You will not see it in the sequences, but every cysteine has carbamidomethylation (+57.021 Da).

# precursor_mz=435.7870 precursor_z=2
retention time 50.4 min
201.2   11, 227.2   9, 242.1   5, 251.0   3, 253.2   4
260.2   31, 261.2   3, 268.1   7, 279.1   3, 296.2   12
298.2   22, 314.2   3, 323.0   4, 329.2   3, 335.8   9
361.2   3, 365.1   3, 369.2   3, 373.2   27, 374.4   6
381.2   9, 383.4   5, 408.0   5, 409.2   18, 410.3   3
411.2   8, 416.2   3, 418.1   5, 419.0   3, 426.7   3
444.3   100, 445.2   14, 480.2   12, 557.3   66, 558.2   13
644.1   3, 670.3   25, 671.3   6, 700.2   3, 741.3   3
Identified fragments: b(2) (201.2) | y(2)-H2O (242.1) | y(2) (260.2) | b(3)-H2O (296.2) | b(3) (314.2) | y(6)^2 (335.8) | y(3) (373.2) | y(3) M+1 (374.4) | b(4)-H2O (409.2) | b(4)-H2O M+1 (410.3) | y(4) (444.3) | y(4) M+1 (445.2) | b(5)-H2O (480.2) | y(5) (557.3) | y(5) M+1 (558.2) | y(6) (670.3) | y(6) M+1 (671.3)
Putative peptide: EALLALLK 0.99
PTMs: none
Elemental formula: C41H75N9O11
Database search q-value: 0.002
Protein: Uncharacterized HTH-type transcriptional regulator YxbF (yxbF, P46330)
Position in protein: 11-18
Order taken from the database: E1-A2, L7-K8

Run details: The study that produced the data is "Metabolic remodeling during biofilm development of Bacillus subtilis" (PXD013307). The sample was prepared from Bacillus subtilis subsp. subtilis NCIB 3610 = ATCC 6051 = DSM 10. Recorded for this sample: strain: NCIB 3610; material: pellicle biofilm cells; time: 28 h. The protein sample was treated with trypsin for digestion. Ions fragmented via HCD. MS2 resolution: low (0.5 m/z tolerance).